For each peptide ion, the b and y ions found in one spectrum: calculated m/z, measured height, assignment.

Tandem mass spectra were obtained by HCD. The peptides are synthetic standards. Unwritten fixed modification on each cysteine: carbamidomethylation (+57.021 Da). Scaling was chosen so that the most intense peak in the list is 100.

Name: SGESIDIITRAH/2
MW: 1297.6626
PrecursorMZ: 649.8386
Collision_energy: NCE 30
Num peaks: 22
145.06 11 b2
156.08 27 y1
227.11 8 y2
274.10 29 b3
361.14 26 b4
383.21 8 y3
413.23 3 y7(2+)
469.77 5 y8(2+)
474.22 5 b5
484.26 32 y4
513.29 17 y9(2+)
577.81 6 y10(2+)
589.25 13 b6
597.35 60 y5
606.32 5 y11(2+)
702.33 5 b7
710.43 33 y6
825.46 100 y7
938.54 20 y8
1025.57 19 y9
1072.56 6 b10
1143.60 14 b11

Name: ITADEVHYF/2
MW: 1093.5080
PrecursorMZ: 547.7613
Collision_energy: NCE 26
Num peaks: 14
166.09 11 y1
215.14 41 b2
329.15 3 y2
401.20 2 b4
466.21 15 y3
491.22 8 y8(2+)
530.25 2 b5
565.28 5 y4
694.32 7 y5
766.37 4 b7
809.35 22 y6
880.38 100 y7
929.44 2 b8
981.43 62 y8

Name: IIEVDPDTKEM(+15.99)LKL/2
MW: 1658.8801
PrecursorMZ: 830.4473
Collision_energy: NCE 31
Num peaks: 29
227.18 100 b2
260.20 21 y2
356.22 94 b3
373.28 5 y3
439.75 2 y7(2+)
455.29 11 b4
520.32 7 y4
545.79 42 y9(2+)
570.31 20 b5
603.31 12 y10(2+)
644.31 2 b11(2+)
649.36 8 y5
652.84 13 y11(2+)
717.36 37 y12(2+)
764.90 3 b13(2+)
773.91 22 y13(2+)
777.45 5 y6
782.39 1 b7
878.50 14 y7
883.44 2 b8
993.53 5 y8
1011.54 2 b9
1090.58 91 y9
1140.58 3 b10
1205.61 40 y10
1287.61 5 b11
1304.68 17 y11
1400.70 4 b12
1433.72 21 y12